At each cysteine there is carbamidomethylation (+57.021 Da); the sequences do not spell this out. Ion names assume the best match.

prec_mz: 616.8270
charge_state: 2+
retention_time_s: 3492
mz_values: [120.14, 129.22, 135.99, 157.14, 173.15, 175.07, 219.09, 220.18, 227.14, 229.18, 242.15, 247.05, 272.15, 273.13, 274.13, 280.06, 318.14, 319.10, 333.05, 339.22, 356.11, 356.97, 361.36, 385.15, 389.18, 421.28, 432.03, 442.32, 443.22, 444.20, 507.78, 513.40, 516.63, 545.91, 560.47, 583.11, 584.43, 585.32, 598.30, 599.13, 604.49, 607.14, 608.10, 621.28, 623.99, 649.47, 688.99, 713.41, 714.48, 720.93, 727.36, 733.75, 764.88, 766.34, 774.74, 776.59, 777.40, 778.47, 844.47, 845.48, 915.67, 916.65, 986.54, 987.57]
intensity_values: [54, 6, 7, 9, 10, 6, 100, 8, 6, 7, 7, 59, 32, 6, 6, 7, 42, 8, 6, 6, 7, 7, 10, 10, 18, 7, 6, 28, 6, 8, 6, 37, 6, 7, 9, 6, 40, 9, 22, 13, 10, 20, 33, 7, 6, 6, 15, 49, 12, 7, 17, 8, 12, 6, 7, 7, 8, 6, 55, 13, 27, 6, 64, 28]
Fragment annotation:
- 175.07: y1+ +R
- 272.15: y2+ +P
- 385.15: y3+ +L
- 442.32: y4+ +G
- 513.40: y5+ +A
- 584.43: y6+ +A
- 713.41: y7+ +E
- 844.47: y8+ +M
- 915.67: y9+ +A
- 986.54: y10+ +A
- 247.05: b2+ +FV
- 318.14: b3+ +A
- 389.18: b4+ +A
- 649.47: b6+ +ME
- 157.14: y1-H2O+
- 229.18: b2-H2O+
- 219.09: a2+
- 608.10: parent-H2O++
- 443.22: y4+ iso1
- 585.32: y6+ iso1
- 714.48: y7+ iso1
- 845.48: y8+ iso1
- 916.65: y9+ iso1
- 987.57: y10+ iso1
Candidates, best first: {"FVAAMEAAGLPR": "99%"}
Modified residues: none | Mass error: +0.9 ppm | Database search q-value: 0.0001 | Observed mass: 1231.639 Da

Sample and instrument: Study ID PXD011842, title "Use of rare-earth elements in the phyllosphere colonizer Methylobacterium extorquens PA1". Sample: Methylorubrum extorquens PA1. The sample: strain: PA1; material: bacterial cells; setting: in planta (Arabidopsis thaliana phyllosphere). Digestion of the proteins employed trypsin. Fragmentation by HCD; spectra measured on Orbitrap Fusion. Low-resolution MS/MS; allow 0.5 m/z on fragment masses.